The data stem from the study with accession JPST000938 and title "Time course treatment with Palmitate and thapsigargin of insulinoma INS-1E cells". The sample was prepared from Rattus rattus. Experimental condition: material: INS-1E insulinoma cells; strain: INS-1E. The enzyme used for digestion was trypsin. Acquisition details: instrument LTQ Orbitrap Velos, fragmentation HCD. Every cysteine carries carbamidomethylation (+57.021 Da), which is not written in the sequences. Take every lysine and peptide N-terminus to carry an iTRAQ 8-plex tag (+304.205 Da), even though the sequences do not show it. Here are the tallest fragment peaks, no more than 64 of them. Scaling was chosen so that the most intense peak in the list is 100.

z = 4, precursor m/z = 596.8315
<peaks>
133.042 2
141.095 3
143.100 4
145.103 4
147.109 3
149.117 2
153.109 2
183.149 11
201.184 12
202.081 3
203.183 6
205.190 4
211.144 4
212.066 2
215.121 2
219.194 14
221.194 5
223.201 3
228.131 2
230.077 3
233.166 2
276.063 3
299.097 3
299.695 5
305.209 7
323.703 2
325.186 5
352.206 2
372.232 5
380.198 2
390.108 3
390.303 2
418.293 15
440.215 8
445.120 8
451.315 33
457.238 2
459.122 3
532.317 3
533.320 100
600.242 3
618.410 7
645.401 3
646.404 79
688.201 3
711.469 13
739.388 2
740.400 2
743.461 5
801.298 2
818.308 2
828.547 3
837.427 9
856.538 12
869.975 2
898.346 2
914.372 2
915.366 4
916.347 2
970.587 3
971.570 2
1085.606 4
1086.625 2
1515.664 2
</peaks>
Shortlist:
  LDLPINDCSNNLLFK - confident
Modifications: only the fixed ones | Calculated mass: 2383.3031 Da | Precursor error: -2.6 ppm | Intensity explained: 71% | Bonds covered: 10 of 14 | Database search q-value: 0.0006 | Protein: CTP synthase 2 (Ctps2, Q5U2N0) | Neutral mass: 2383.297 Da
Peak labels: 533.320: b2; 646.404: b3; 451.315: y1; 418.293: b1; 711.469: y3; 856.538: b5; 183.149: int LP-CO; 440.215: int PIND; 618.410: a3; 305.209: tag ion; 325.186: int PIN; 743.461: b4; 299.695: y2(2+); 1085.606: b7; 211.144: int LP; 202.081: int SN; 390.108: int NDC; 828.547: a5; 600.242: int PINDC; 970.587: b6; 230.077: int ND; 276.063: int DC; 133.042: imm. C(cam); 390.303: a1; 228.131: int IN; 1086.625: b7 isotope